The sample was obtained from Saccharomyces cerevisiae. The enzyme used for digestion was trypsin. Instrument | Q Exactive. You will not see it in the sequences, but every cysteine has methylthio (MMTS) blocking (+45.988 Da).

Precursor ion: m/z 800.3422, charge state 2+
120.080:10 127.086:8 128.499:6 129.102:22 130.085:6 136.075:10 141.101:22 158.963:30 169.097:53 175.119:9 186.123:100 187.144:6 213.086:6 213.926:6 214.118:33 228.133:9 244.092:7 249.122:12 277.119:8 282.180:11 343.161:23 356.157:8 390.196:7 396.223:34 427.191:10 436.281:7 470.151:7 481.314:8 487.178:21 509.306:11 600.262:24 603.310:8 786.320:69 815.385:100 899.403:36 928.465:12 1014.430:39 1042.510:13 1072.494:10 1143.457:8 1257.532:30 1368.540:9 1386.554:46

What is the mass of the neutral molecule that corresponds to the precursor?
First m/z − 1.00728, then × 2: 1598.670 Da.

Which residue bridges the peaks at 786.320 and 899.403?
The peaks are 113.083 apart, matching leucine or isoleucine (L/I) with residue mass 113.084.

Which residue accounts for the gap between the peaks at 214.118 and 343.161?
Observed difference: 129.043. Matching residue: glutamate (E). Residue mass: 129.043.

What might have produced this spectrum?
1. NVENEDIGELCYR (confidence 0.99)

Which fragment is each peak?
136.075 immonium Y
175.119 y1
186.123 a2
214.118 b2
244.092 internal-EN
343.161 b3
470.151 y3-NH3
487.178 y3
600.262 y4
786.320 y6
899.403 y7
1014.430 y8
1257.532 y10
1368.540 y11-H2O
1386.554 y11

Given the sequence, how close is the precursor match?
Theoretical m/z 800.3425; mass error -0.4 ppm.

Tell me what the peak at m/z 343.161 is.
m/z 343.161 = b3; the first 3 residues (NVE), charge 1+.

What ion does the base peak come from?
mz=186.123; ion=a2; description=the first 2 residues (NV), charge 1+, minus CO

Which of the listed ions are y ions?
y1, y3, y4, y6, y7, y8, y10 and y11.